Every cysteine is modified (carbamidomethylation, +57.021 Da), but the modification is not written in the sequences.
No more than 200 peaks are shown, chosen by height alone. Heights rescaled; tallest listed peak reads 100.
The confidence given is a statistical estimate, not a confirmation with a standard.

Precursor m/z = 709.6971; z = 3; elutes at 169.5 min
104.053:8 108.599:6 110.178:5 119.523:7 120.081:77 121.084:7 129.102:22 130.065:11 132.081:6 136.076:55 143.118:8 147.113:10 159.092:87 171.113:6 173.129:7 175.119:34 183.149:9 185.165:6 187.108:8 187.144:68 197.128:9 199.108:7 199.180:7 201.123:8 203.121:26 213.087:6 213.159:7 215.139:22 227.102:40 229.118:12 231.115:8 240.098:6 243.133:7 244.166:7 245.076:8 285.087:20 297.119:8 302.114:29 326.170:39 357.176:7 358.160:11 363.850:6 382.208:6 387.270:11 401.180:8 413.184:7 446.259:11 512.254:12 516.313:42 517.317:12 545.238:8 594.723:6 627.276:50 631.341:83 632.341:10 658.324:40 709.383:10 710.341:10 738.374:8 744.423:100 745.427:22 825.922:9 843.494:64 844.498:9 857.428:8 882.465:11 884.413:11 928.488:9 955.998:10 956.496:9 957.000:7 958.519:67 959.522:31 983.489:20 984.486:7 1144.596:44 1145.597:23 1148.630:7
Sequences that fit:
- MVEQGLPEVWDVLDEVIR, confident, 99%
Modified residues: none | Explained intensity: 66% | Cleavages seen: 12 of 17
Explained peaks:
175.119: y1
387.270: y3
516.313: y4
631.341: y5
744.423: y6
843.494: y7
958.519: y8
1144.596: y9
231.115: b2
545.238: b5
658.324: b6
884.413: b8
983.489: b9
203.121: a2
143.118: int. GL-28
171.113: int. GL
185.165: int. VL-28
199.108: int. PE-28
201.123: int. VE-28
213.159: int. VL
227.102: int. PE
229.118: int. VE
245.076: int. DE
302.114: int. WD
326.170: int. PEV
357.176: int. VEQ
358.160: int. LDE
401.180: int. VWD
512.254: int. PEVW
627.276: int. PEVWD
104.053: immonium M
159.092: immonium W
517.317: y4+i
632.341: y5+i
745.427: y6+i
844.498: y7+i
959.522: y8+i
984.486: b9+i
1145.597: y9+i

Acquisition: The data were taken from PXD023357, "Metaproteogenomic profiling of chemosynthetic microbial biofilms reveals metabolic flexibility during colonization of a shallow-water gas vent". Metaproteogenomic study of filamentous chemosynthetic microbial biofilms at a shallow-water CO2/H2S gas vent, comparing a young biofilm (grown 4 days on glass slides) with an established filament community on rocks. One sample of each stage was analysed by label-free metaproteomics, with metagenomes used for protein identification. The protein sample was treated with trypsin for digestion.